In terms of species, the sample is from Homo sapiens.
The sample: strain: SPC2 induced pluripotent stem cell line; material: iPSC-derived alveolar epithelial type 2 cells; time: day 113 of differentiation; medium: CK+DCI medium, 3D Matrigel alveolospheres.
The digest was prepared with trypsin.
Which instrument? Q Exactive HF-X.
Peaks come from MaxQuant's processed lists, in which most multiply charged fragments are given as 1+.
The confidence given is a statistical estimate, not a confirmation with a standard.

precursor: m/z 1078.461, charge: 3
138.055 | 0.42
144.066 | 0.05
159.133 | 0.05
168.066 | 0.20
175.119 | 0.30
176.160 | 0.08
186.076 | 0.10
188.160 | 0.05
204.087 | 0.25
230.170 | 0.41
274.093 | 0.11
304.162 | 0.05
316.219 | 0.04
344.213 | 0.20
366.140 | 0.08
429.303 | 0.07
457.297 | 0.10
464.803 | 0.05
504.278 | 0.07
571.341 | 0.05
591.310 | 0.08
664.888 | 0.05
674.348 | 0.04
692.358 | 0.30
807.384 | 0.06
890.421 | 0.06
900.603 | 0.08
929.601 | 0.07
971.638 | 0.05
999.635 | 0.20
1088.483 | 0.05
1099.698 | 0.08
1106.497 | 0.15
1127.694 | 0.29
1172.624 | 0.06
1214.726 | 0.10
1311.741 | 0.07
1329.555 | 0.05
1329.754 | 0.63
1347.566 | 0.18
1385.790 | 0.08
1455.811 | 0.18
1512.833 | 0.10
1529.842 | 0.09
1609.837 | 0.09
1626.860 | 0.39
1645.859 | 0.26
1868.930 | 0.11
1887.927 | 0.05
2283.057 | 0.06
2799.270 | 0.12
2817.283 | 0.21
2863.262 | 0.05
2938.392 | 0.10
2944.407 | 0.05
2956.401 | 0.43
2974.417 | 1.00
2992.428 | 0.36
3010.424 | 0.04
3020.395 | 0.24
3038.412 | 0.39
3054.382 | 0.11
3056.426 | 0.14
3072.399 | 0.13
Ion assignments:
230.170 whole tag
1626.860 b12-NH3
175.119 y1
692.358 y6
1127.694 b6
999.635 b5
344.213 b1
1214.726 b7
457.297 b2
1529.842 b11
1385.790 b9
1099.698 a6
591.310 y5
429.303 a2
504.278 y4
1311.741 b8-NH3
890.421 y8-CH4SO
807.384 y7
304.162 y2
464.803 b4^2
571.341 b3
971.638 a5
664.888 b8^2
674.348 y6-H2O
316.219 a1
Peptide call: [+229.1629]-NINK[+229.1629]AQSNGSGNGS[+79.9663]DS[+79.9663]EM[+15.9949]DTSSLER at M+1
Confidence: weak, 45%
Alternative assignments: [+229.1629]-NINK[+229.1629]AQSNGS[+79.9663]GN[+0.9840]GS[+79.9663]DSEM[+15.9949]DTSSLER (very weak, 30%); [+229.1629]-NINK[+229.1629]AQSN[+0.9840]GS[+79.9663]GNGS[+79.9663]DSEM[+15.9949]DTSSLER (very weak, 20%)
From protein: Rho GTPase-activating protein 35 (ARHGAP35, Q9NRY4)